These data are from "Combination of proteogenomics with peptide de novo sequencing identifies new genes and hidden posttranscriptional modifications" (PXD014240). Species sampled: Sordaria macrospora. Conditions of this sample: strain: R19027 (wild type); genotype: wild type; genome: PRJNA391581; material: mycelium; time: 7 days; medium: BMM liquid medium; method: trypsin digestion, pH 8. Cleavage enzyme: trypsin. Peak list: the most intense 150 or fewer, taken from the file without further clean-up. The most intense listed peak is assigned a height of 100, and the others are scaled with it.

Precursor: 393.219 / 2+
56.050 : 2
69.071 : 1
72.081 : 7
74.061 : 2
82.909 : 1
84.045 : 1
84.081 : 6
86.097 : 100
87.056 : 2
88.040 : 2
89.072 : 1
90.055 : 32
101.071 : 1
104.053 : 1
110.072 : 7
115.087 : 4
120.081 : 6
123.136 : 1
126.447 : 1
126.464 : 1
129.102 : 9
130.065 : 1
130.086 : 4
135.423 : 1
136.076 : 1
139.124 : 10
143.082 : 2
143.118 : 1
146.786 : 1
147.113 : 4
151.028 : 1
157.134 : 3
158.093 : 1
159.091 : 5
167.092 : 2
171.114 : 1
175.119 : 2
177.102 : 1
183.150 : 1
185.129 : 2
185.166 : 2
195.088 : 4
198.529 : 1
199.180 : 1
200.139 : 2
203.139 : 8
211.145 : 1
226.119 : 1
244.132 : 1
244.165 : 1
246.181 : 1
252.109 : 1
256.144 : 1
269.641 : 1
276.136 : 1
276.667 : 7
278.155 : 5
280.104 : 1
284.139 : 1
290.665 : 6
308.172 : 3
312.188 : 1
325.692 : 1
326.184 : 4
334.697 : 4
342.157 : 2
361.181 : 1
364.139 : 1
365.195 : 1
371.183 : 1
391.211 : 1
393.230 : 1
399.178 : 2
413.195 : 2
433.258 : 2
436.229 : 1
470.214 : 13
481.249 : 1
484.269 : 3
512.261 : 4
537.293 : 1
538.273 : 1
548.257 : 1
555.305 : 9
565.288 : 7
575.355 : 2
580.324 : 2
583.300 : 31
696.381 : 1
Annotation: 90.055 (y1 +A), 203.139 (y2 +L), 171.114 (b2 +IG), 308.172 (b3 +H), 365.195 (b4 +G), 512.261 (b5 +F), 583.300 (b6 +A), 696.381 (b7 +L), 185.129 (y2-H2O), 565.288 (b6-H2O), 143.118 (a2), 484.269 (a5), 555.305 (a6), 167.092 (internal-GH-CO), 195.088 (internal-GH), 252.109 (internal-GHG), 276.136 (internal-GFA), 342.157 (internal-HGF), 399.178 (internal-GHGF), 413.195 (internal-HGFA), 86.097 (Imm-L/I), 110.072 (Imm-H), 120.081 (Imm-F)
Plausible peptides:
1. IGHGFALA (confidence 95%)
Elemental formula: C37H56N10O9
Matched intensity: 62%
Observed mass: 784.423 Da
Specificity: one end was not made by the enzyme